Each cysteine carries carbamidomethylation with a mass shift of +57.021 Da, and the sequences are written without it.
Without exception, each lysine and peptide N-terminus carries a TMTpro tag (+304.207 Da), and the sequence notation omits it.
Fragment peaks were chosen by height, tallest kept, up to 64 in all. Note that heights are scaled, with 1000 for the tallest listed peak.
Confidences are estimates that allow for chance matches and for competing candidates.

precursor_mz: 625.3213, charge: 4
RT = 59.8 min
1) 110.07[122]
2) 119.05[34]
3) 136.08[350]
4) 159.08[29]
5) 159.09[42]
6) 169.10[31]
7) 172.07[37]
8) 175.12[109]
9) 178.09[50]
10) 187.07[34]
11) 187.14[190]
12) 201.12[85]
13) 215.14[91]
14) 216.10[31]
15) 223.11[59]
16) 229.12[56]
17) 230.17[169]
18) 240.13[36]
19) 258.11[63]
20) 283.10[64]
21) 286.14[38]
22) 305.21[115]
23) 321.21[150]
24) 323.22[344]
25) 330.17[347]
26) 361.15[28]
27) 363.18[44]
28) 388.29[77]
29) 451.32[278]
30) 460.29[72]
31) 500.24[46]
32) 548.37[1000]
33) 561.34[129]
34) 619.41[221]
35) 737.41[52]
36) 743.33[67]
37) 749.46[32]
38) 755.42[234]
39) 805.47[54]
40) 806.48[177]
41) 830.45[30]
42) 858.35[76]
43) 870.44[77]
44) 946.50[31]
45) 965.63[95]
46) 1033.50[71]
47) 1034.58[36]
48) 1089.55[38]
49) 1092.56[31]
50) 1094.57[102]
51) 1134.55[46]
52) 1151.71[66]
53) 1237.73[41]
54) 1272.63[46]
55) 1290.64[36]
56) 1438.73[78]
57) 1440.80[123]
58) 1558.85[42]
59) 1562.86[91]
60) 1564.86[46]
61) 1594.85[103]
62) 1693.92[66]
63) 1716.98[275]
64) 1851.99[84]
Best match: KVEWSSDTVDNEHMGR
Certainty: probable, 90%
Molecular formula: C94[13C]14H170N26[15N]4O35S
Calculated mass: 2497.2517 Da
Mass error: +1.8 ppm
Explained intensity: 13%
Bond coverage: 8 of 15
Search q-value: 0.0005
From protein: E3 ubiquitin-protein ligase PPP1R11 (Ppp1r11, Q8K1L5)
Stretches of unproven order: K1-E3, S5-D7, T8-V9, N11-E12, M14-G15
Annotated peaks: 1440.80 (b7) | 110.07 (H immonium) | 305.21 (whole tag) | 175.12 (y1) | 965.63 (b3) | 858.35 (y7) | 743.33 (y6) | 1151.71 (b4) | 500.24 (y4) | 363.18 (y3) | 159.09 (W immonium)

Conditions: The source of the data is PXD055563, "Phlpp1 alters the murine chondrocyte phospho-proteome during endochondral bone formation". The biological material was derived from Mus musculus. The sample: material: chondrocytes; extract: total protein (unenriched); fraction: 02. The peptides result from digestion with trypsin. Tandem mass spectra were obtained on Orbitrap Fusion Lumos.